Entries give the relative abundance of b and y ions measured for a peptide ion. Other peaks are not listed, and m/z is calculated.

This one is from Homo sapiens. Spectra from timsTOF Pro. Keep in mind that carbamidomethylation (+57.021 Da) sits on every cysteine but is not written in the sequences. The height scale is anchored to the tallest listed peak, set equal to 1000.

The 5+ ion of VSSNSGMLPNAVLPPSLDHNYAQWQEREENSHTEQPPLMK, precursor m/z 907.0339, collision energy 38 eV
475.215/1000 b5+
585.343/1000 y5+
776.361/816 b8+
958.980/696 b19++
532.236/640 b6+
713.401/640 y6+
663.277/608 b7+
842.444/592 y7+
1582.728/560 y26++
848.410/424 y14++
1058.494/400 b11+
488.290/392 y4+
1157.562/328 b12+
943.492/320 y8+

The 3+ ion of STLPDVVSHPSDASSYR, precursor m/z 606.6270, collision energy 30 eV
758.855/1000 y14++
338.182/533 y2+
583.283/460 y5+
553.747/417 y10++
510.231/400 y9++
441.701/370 y8++
653.817/347 b13++
785.342/347 y7+
710.329/333 y13++
618.299/300 b12++
512.246/283 y4+
652.815/280 y12++
882.395/250 y8+
613.319/210 b6+
399.224/207 b4+
698.310/200 y6+
815.397/200 y15++
1106.486/197 y10+
425.214/187 y3+
1205.555/173 y11+
1019.454/130 y9+

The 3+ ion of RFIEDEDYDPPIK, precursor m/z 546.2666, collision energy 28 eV
454.302/1000 y4+
661.330/919 b5+
732.393/809 y6+
417.261/613 b3+
546.303/439 b4+
569.329/370 y5+
790.373/266 b6+
847.420/254 y7+
905.400/254 b7+